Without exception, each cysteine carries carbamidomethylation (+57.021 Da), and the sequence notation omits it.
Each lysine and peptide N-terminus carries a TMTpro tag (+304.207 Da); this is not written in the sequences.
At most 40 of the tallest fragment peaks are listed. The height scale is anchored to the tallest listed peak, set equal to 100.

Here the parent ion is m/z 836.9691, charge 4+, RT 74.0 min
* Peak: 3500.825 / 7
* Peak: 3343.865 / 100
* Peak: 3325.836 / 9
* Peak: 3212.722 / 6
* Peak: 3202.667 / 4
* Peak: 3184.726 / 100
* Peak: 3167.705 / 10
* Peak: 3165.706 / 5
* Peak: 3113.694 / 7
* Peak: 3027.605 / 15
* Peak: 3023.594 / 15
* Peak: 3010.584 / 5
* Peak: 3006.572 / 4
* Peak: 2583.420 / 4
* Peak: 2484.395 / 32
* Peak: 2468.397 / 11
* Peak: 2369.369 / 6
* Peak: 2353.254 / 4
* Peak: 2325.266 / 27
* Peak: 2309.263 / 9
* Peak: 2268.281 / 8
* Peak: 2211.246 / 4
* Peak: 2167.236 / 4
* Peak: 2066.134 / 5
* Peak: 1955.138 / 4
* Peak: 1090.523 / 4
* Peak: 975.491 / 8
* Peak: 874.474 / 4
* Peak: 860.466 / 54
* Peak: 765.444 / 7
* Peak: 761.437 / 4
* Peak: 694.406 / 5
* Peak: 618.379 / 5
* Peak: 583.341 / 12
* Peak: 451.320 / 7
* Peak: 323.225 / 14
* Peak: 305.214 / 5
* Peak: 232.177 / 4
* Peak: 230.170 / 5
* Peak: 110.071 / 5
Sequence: ELVDDSITNVKKDDPMLLSSGR (confidence 90%)
Modifications: only the fixed ones
Formula: C126[13C]21H249N31[15N]6O47S
Theoretical neutral mass: 3343.8479 Da
Mass error: -0.2 ppm
Backbone bonds with an ion: 6 of 21
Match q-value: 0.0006
Measured neutral mass: 3343.847 Da
Order not shown by the fragments: E1-D4, D5-V10, P15-S20, G21-R22
Annotation:
y8	860.466
b14-NH3	2468.397
y9	975.491
b20	3113.694
intact tag	305.214
y10	1090.523
b4	761.437
y12	1955.138

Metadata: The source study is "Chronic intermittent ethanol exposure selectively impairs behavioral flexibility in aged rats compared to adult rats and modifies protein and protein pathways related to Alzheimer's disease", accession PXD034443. The analysed material came from Rattus norvegicus. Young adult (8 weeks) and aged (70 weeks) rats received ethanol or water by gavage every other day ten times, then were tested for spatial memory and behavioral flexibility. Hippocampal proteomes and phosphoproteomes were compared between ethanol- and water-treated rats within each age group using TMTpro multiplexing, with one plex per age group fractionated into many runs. Sample conditions: material: hippocampus; time: aged (70 weeks old at start); tmt mix: ethanol gavage and water gavage rats; fraction: 1. Digestion enzyme: trypsin. The experiment used Q Exactive HF as its mass spectrometer.